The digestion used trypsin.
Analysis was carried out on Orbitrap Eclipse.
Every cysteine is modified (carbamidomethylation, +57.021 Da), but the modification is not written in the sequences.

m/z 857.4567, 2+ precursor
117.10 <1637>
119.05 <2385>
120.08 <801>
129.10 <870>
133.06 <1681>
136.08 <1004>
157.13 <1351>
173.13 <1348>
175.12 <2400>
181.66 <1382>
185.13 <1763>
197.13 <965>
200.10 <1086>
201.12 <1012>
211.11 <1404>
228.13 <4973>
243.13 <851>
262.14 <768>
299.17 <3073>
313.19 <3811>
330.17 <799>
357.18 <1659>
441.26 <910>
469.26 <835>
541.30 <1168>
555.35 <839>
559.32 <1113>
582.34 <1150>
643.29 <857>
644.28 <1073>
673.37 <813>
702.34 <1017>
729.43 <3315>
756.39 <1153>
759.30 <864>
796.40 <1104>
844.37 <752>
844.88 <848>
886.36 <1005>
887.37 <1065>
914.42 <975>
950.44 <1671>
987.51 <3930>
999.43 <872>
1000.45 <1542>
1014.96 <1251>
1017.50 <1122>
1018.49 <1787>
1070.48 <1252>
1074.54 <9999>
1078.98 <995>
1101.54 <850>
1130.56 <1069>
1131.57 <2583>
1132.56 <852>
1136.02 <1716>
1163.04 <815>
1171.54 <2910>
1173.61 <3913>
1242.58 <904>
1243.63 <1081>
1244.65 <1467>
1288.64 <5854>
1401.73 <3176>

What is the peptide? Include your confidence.
  LAQLDVSEEGLAALER (very high, 99%)

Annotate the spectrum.
ion	m/z
y1	175.12
y5	559.32
y7	729.43
y9	987.51
y10	1074.54
y11	1173.61
y12	1288.64
y13	1401.73
b2	185.13
b3	313.19
b5	541.30
y14-H2O++	756.39
a2	157.13
internal QLD	357.18

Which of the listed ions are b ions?
b2, b3 and b5.

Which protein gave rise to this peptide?
DNA repair protein RecN (recN, P9WHI7), residues 343 to 358.

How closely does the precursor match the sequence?
theoretical_mz=857.4545; error=+2.5 ppm.

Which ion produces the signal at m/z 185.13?
Ion b2 is the peak at m/z 185.13: the first 2 residues (LA), charge 1+.